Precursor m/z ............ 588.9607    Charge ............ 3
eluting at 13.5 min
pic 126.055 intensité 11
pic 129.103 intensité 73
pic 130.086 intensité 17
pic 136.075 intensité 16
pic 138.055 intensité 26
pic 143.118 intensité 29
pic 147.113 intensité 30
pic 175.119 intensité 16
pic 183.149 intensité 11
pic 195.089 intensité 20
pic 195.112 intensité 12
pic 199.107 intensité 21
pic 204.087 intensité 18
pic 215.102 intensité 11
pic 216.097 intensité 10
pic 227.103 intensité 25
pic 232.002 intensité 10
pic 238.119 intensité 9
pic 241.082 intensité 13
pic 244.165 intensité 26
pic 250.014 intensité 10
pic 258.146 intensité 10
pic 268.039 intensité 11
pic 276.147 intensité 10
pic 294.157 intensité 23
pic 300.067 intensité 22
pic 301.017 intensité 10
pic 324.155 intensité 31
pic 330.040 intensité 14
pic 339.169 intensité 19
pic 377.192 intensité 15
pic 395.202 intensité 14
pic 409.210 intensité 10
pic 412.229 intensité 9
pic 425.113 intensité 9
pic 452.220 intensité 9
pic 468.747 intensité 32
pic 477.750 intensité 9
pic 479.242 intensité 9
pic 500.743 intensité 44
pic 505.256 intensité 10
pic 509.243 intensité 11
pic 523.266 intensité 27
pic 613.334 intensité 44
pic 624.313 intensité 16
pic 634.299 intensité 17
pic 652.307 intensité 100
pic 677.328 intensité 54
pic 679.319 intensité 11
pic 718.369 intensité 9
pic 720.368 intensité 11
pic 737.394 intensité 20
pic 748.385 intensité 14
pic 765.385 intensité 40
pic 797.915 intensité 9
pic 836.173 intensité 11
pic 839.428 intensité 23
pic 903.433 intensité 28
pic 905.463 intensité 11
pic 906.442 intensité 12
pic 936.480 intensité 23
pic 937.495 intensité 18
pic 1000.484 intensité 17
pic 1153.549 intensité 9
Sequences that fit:
1. HGVTQELPPEPASM(ox)QK, 0.99
Modified residues: oxidation on M14 | Elemental formula: C75H121N21O26S | Calculated mass: 1763.8512 Da | Error: +5.1 ppm | Explained intensity: 66% | Bond coverage: 10 of 15 | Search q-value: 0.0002 | Protein's organism: Nitrospira moscoviensis
Fragment assignments:
| m/z | ion |
|---|---|
| 147.113 | y(1) |
| 509.243 | y(4) |
| 677.328 | y(6) |
| 339.169 | y(6)^2 |
| 903.433 | y(8) |
| 452.220 | y(8)^2 |
| 1000.484 | y(9) |
| 500.743 | y(9)^2 |
| 195.089 | b(2) |
| 294.157 | b(3) |
| 395.202 | b(4) |
| 523.266 | b(5) |
| 652.307 | b(6) |
| 765.385 | b(7) |
| 129.103 | y(1)-H2O |
| 130.086 | y(1)-NH3 |
| 258.146 | y(2)-NH3 |
| 613.334 | y(6)-CH4SO |
| 839.428 | y(8)-CH4SO |
| 936.480 | y(9)-CH4SO |
| 468.747 | y(9)-CH4SO^2 |
| 276.147 | b(3)-H2O |
| 377.192 | b(4)-H2O |
| 505.256 | b(5)-H2O |
| 634.299 | b(6)-H2O |
| 624.313 | a(6) |
| 737.394 | a(7) |
| 195.112 | internal-PP |
| 199.107 | internal-PE-CO |
| 227.103 | internal-PE |
| 324.155 | internal-PPE |

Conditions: Sample from Nitrospira moscoviensis. Sample conditions: strain: M-1; genome: NZ_CP011801.1; material: cells; medium: NOB mineral salts medium with nitrite; setting: membrane bioreactor, steady state; extract: membrane protein fraction (DDM solubilised). Proteins were subjected to digestion with trypsin. Instrument of acquisition: Q Exactive.